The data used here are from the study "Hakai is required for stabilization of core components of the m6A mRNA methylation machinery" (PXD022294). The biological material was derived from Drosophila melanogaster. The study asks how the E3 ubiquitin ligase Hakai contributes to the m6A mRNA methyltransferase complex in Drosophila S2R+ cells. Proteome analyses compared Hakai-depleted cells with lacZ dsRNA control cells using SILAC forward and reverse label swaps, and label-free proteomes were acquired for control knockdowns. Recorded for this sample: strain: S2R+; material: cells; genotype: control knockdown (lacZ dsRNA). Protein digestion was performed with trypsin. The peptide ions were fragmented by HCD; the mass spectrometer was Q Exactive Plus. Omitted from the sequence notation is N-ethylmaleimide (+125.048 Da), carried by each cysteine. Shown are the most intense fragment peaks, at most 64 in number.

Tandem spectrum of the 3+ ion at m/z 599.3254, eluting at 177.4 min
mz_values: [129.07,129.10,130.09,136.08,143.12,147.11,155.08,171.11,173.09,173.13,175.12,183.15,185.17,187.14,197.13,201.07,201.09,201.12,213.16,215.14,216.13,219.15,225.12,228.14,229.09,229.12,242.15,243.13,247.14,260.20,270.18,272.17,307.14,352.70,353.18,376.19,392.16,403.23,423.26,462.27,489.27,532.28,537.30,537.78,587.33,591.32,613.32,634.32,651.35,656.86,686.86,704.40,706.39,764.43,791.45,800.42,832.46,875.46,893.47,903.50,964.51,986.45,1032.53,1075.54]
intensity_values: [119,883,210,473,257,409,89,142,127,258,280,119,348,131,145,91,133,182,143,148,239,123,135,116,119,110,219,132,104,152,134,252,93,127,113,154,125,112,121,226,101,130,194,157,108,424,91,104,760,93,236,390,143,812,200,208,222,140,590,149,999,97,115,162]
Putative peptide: SKFVELQAEINNYLK (confident)
PTMs: none
Molecular formula: C82H130N20O25
Calculated monoisotopic mass: 1794.9516 Da
Precursor mass error: +1.5 ppm
Measured neutral mass: 1794.954 Da
Residues the ladder does not order: S1-K2, F3-V4
What each peak is:
y1-H2O+	129.10
y1-NH3+	130.09
immonium Y	136.08
y1+	147.11
int(AE-CO)	173.09
int(AE)	201.09
int(VE-CO)	201.12
int(EL-CO)	215.14
b2+	216.13
int(FV-CO)	219.15
int(EL-H2O)	225.12
int(IN)	228.14
int(NN)	229.09
int(VE)	229.12
int(LQ)	242.15
int(EL)	243.13
int(FV)	247.14
y2+	260.20
b6++	352.70
int(FVE)	376.19
int(NNY)	392.16
y3+	423.26
b4+	462.27
int(FVEL)	489.27
y4+	537.30
y9-H2O++	537.78
b5+	591.32
y5-NH3+	634.32
y5+	651.35
b6+	704.40
y6+	764.43
b7+	832.46
y7-H2O+	875.46
y7+	893.47
b8+	903.50
y8+	964.51
b9+	1032.53
y9-NH3+	1075.54